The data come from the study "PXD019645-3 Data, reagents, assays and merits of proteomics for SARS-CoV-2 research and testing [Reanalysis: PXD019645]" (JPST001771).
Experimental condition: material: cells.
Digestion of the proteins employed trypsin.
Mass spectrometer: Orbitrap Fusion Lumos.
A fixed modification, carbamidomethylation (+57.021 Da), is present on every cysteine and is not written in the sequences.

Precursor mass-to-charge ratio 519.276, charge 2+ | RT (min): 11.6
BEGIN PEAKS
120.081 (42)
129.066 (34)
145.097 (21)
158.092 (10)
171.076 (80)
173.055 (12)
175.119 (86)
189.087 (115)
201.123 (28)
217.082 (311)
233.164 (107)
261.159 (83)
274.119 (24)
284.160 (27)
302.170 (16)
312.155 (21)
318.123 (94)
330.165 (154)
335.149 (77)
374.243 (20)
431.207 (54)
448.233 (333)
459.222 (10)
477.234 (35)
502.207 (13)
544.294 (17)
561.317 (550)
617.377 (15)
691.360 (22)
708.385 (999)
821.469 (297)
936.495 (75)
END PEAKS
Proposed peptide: TDIFIICR
Conf.: very high, 99%
Explained intensity: 94%
Cleavages seen: 7 of 7
Measured neutral mass: 1036.537 Da
Order taken from the database: none
Ions assigned:
  120.081 immonium F
  158.092 y1-NH3
  175.119 y1
  189.087 a2
  217.082 b2
  233.164 int. IF-CO
  261.159 int. IF
  274.119 int. IC
  302.170 a3
  312.155 b3-H2O
  318.123 y2-NH3
  330.165 b3
  335.149 y2
  374.243 int. IFI
  431.207 y3-NH3
  448.233 y3
  459.222 b4-H2O
  477.234 b4
  544.294 y4-NH3
  561.317 y4
  691.360 y5-NH3
  708.385 y5
  821.469 y6
  936.495 y7